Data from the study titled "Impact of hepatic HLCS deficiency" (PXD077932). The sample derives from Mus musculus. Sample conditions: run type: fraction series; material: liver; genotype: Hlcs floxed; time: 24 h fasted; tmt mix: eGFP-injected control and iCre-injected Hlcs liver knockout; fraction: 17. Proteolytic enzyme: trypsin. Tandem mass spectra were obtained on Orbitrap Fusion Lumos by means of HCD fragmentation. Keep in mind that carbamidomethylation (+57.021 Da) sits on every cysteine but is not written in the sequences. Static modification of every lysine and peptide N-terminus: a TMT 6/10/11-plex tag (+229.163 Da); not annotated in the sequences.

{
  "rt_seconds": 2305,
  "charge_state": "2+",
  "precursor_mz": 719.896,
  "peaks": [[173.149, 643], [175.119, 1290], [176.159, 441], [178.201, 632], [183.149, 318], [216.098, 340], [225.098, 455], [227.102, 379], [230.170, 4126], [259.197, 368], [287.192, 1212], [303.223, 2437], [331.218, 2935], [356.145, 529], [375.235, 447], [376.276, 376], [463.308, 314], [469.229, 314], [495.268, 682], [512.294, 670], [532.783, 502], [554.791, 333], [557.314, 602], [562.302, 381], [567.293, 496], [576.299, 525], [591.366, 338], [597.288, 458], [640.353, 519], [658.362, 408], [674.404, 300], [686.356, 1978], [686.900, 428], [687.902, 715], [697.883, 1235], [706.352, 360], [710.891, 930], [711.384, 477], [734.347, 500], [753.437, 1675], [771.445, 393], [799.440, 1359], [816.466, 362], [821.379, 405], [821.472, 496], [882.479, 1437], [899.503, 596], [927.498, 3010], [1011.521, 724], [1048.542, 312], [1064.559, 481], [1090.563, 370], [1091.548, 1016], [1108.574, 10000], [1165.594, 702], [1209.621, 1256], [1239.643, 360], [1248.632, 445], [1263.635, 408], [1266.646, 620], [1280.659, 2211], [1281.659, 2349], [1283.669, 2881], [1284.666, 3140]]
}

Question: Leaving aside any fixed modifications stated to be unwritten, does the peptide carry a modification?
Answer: Nope.

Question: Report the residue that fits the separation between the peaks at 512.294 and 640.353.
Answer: The gap amounts to 128.059; the matching residue is glutamine (Q) at residue mass 128.059.

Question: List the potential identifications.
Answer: TPEELQHSLR, 99%

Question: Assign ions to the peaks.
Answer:
y1	175.12
int(HS)	225.10
int(PE)	227.10
intact tag	230.17
a1	303.22
b1	331.22
int(PEE)	356.15
y3	375.24
int(PEEL)	469.23
y4-NH3	495.27
y4	512.29
b7++	532.78
y9++	554.79
b3	557.31
b8-H2O++	567.29
b8++	576.30
int(PEELQ)	597.29
y5	640.35
a4	658.36
b4	686.36
p-H2O++	710.89
p-NH3++	711.38
int(PEELQH)	734.35
y6	753.44
a5	771.45
b5	799.44
y7	882.48
a6	899.50
b6	927.50
y8	1011.52
b7	1064.56
y9-H2O	1090.56
y9-NH3	1091.55
y9	1108.57

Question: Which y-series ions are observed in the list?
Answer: y1, y3, y4, y5, y6, y7, y8 and y9.

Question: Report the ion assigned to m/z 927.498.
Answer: m/z 927.498, ion b6, the first 6 residues (TPEELQ), charge 1+.

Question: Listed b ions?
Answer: b1, b3, b4, b5, b6, b7 and b8.